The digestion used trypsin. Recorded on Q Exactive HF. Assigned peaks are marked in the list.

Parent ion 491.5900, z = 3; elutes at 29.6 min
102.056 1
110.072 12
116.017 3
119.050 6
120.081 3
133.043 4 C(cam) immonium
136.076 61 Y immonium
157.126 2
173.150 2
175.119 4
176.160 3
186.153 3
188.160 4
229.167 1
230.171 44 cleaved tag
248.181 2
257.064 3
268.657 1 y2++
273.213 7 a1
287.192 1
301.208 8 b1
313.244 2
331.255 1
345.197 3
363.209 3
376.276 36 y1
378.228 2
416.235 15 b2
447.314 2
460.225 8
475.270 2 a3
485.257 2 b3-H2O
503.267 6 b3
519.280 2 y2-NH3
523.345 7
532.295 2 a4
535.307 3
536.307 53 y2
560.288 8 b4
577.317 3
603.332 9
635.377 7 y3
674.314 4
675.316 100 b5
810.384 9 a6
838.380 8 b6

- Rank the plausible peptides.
  * [TMT6plex]-ADSGDYVC[Carbamidomethyl]K[TMT6plex]: near certain, 99%

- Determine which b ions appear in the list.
  b1, b2, b3, b4, b5 and b6.